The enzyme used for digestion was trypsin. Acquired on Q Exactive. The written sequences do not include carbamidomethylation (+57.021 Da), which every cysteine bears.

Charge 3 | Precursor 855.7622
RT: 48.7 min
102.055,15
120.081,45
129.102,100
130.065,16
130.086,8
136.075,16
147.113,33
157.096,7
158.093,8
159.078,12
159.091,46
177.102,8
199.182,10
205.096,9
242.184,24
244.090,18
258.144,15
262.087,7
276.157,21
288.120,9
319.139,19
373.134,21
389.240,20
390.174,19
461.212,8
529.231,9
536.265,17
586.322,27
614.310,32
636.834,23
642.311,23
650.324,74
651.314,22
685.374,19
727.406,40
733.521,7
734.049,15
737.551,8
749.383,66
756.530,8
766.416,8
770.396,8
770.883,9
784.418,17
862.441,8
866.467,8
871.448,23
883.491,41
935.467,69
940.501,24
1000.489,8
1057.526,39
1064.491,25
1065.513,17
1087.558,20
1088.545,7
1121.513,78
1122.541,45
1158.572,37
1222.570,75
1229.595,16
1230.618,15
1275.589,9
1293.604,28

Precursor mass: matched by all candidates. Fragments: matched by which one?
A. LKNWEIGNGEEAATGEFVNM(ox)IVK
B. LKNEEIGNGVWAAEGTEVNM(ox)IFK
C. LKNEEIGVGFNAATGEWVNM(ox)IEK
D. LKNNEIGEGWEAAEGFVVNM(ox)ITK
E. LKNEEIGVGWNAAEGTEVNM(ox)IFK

The answer is C.

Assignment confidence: 99%
Peak identities:
m/z 129.10: y1-H2O
m/z 1121.51: y9
m/z 1222.57: y10
m/z 650.32: y5
m/z 935.47: y7
m/z 749.38: y6
m/z 159.09: imm W
m/z 120.08: imm F
m/z 883.49: b8
m/z 727.41: b6
m/z 1057.53: y9-CH4SO
m/z 1158.57: y10-CH4SO
m/z 147.11: y1
m/z 614.31: b5
m/z 1293.60: y11
m/z 586.32: a5
m/z 1064.49: y8
m/z 242.18: b2
m/z 940.50: b9
m/z 636.83: b12 2+
m/z 276.16: y2
m/z 373.13: internal-NEE
m/z 389.24: y3
m/z 1087.56: b10
m/z 390.17: internal-GFNA
m/z 319.14: internal-GFN
m/z 244.09: internal-NE
m/z 784.42: b7
m/z 536.27: y4
m/z 258.14: y2-H2O
m/z 102.06: imm E
m/z 159.08: internal-TG
m/z 1275.59: y11-H2O
m/z 288.12: internal-TGE
m/z 205.10: internal-GF
m/z 130.09: y1-NH3
m/z 177.10: internal-GF-CO
m/z 766.42: b7-H2O
m/z 866.47: b8-NH3
m/z 157.10: internal-GV